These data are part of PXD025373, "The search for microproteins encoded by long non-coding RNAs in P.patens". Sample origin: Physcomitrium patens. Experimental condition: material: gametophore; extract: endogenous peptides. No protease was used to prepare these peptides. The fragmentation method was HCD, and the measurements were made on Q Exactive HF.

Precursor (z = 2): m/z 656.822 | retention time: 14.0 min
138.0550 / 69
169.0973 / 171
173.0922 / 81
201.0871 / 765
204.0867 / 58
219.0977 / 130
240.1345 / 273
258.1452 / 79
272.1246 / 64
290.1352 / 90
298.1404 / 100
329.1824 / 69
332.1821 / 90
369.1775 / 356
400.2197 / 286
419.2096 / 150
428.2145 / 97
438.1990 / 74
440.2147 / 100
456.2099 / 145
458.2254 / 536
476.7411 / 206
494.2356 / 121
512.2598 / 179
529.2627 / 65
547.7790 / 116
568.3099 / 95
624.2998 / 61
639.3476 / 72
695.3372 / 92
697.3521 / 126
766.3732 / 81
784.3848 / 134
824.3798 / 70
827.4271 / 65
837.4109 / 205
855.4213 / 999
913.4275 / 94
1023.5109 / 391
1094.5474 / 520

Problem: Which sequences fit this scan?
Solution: KEAAPAESAPAAEA [0.99]

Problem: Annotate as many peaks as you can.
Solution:
169.0973,AP internal
201.0871,y2-H2O
219.0977,y2
240.1345,b2-H2O
258.1452,b2
272.1246,y3-H2O
290.1352,y3
298.1404,PAE internal
329.1824,b3
369.1775,EAAP internal
400.2197,b4
419.2096,b9-H2O^2+
428.2145,b9^2+
440.2147,y5-H2O
456.2099,PAESA internal
458.2254,y5
476.7411,b10^2+
512.2598,b11^2+
529.2627,y6
547.7790,b12^2+
568.3099,b6
697.3521,b7
766.3732,b8-H2O
784.3848,b8
827.4271,a9
837.4109,b9-H2O
855.4213,b9
913.4275,y10
1023.5109,b11
1094.5474,b12

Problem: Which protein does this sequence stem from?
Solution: Translation elongation factor EF1B beta/delta subunit guanine nucleotide exchange domain-containing protein (LOC112287604, A9T0G3), residues 87 to 100.

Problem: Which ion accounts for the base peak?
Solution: m/z 855.4213 corresponds to b9, i.e. the first 9 residues (KEAAPAESA), charge 1+.